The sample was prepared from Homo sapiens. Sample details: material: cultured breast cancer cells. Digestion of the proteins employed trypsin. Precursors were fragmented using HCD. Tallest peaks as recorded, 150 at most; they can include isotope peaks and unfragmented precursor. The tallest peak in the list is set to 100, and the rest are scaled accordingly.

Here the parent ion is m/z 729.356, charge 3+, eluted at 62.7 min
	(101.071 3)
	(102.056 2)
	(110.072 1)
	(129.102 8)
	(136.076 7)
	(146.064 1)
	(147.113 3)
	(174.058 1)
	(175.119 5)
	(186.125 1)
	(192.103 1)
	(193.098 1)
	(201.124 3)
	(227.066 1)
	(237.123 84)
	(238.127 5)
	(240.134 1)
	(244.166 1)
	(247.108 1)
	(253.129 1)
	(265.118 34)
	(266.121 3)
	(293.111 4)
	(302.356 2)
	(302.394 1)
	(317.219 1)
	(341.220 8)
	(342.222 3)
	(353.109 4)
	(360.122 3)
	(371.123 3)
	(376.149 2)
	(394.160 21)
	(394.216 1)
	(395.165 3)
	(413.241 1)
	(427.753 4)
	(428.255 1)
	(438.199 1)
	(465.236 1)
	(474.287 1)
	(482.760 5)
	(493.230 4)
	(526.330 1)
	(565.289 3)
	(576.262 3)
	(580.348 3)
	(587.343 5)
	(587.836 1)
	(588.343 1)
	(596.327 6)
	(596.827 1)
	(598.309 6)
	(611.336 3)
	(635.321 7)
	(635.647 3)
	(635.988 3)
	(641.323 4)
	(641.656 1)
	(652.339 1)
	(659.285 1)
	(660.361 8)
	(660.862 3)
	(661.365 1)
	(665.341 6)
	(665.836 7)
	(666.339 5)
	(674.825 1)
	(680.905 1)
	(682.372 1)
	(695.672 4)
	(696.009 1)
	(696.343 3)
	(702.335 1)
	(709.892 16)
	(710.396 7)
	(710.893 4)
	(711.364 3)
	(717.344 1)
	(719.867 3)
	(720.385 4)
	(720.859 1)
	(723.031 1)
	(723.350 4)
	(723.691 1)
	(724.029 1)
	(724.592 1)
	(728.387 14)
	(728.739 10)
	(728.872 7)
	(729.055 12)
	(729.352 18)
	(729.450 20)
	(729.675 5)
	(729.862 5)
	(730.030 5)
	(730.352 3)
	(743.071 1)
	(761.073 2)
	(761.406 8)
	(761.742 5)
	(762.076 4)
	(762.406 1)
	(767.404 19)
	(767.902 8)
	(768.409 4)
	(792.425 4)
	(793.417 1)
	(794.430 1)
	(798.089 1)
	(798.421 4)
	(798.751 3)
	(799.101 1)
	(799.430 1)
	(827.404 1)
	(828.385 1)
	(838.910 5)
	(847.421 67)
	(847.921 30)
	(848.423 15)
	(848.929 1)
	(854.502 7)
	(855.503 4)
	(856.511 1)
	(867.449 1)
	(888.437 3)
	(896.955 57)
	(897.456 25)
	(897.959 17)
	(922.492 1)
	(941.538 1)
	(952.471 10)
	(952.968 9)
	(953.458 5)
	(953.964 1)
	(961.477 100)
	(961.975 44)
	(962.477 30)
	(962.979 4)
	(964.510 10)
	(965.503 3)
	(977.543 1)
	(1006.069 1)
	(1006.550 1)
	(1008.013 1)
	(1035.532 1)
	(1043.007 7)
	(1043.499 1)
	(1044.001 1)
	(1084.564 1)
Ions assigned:
| m/z | ion |
|---|---|
| 175.119 | y1+ +R |
| 474.287 | y3+ +WL |
| 611.336 | y4+ +H |
| 682.372 | y5+ +A |
| 867.449 | y7+ +GQ |
| 964.510 | y8+ +P |
| 482.760 | y8++ |
| 596.327 | y10++ +RA |
| 660.361 | y11++ +Q |
| 709.892 | y12++ +V |
| 767.404 | y13++ +D |
| 847.421 | y14++ +C[Carbamidomethyl] |
| 896.955 | y15++ +V |
| 598.309 | y15+++ |
| 961.477 | y16++ +E |
| 641.323 | y16+++ |
| 1043.007 | y17++ +Y |
| 695.672 | y17+++ |
| 265.118 | b2+ +TY |
| 394.160 | b3+ +E |
| 493.230 | b4+ +V |
| 576.262 | b9++ |
| 793.417 | y6-NH3+ |
| 838.910 | y14-NH3++ |
| 888.437 | y15-NH3++ |
| 952.471 | y16-H2O++ |
| 247.108 | b2-H2O+ |
| 376.149 | b3-H2O+ |
| 237.123 | a2+ |
| 465.236 | a4+ |
| 723.350 | prec-H2O+++ |
| 729.352 | prec+++ |
| 293.111 | YE internal |
| 101.071 | immonium Q |
| 102.056 | immonium E |
| 110.072 | immonium H |
| 136.076 | immonium Y |
| 238.127 | a2+ 13C |
| 266.121 | b2+ 13C |
| 395.165 | b3+ 13C |
| 596.827 | y10++ 13C |
| 641.656 | y16+++ 13C |
| 660.862 | y11++ 13C |
| 661.365 | y11++ 13C2 |
| 696.009 | y17+++ 13C |
| 710.396 | y12++ 13C |
| 710.893 | y12++ 13C2 |
| 767.902 | y13++ 13C |
| 768.409 | y13++ 13C2 |
| 847.921 | y14++ 13C |
| 848.423 | y14++ 13C2 |
| 848.929 | y14++ 13C3 |
| 897.456 | y15++ 13C |
| 897.959 | y15++ 13C2 |
| 952.968 | y16-H2O++ 13C |
| 961.975 | y16++ 13C |
| 962.477 | y16++ 13C2 |
| 962.979 | y16++ 13C3 |
Candidates, best first:
- TYEVC[Carbamidomethyl]DVQRAPGQAHWLR	99%
Monoisotopic mass: 2185.0487 Da; From protein: Ephrin type-B receptor 4 (EPHB4, P54760); Location: 57-74; Precursor neutral mass: 2185.046 Da
Looks chimeric with: EDGSLQGPIGNQHIYQPVGKPDPAAPPK (4+), giving y1+ 147.113, y2+ 244.166, y3+ 341.220, y6+ 580.348, y8+ 792.425, y10+ 977.543